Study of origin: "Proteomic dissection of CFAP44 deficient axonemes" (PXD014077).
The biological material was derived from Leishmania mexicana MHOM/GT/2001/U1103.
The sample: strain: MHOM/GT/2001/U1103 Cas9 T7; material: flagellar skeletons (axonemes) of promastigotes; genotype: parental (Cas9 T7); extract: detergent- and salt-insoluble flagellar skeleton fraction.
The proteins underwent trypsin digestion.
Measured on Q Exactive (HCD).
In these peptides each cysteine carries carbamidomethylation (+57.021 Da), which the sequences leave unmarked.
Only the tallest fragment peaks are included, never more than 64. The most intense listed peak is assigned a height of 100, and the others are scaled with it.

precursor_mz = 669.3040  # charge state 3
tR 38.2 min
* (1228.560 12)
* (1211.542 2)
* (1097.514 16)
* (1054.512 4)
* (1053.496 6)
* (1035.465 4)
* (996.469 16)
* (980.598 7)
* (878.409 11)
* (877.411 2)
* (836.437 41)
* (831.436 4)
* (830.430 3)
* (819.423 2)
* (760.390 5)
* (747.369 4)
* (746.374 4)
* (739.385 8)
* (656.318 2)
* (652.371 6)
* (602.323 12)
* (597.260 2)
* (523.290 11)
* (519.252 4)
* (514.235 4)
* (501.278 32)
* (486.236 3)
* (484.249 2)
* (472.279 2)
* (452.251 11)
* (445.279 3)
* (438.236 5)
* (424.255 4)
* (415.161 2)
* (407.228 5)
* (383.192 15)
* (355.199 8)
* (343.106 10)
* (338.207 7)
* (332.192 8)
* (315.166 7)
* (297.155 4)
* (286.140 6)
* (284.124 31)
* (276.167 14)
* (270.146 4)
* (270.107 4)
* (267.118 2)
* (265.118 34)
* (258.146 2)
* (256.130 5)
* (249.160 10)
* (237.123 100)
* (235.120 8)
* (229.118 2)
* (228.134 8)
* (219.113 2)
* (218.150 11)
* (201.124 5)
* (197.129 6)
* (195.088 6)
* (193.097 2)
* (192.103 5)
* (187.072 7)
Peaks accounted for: {"501.278": "y5", "602.323": "y6 +T", "739.385": "y7 +H", "836.437": "y8 +P", "996.469": "y9 +C", "1097.514": "y10 +T", "1228.560": "y11 +M", "265.118": "b2 +TY", "484.249": "y5-NH3", "237.123": "a2", "187.072": "int. GE", "201.124": "int. EV-CO", "229.118": "int. EV", "235.120": "int. PH", "256.130": "int. PAS", "270.146": "int. TPA", "284.124": "int. PGE", "286.140": "int. GEV", "383.192": "int. PGEV", "415.161": "int. MPGE", "514.235": "int. PGEVM"}
Assignment: TYMPGEVMTCPHTPASAR
P(correct): 90%
Other candidates: none found
Theoretical neutral mass: 2004.8856 Da; Error: +2.3 ppm; Bond coverage: 8 of 17; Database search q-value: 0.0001; Protein: Cyclic nucleotide-binding domain-containing protein (LMXM_08_29_1040, E9ALW8); Location: 468-485; Residues the ladder does not order: T1-Y2, M3-V7, P14-R18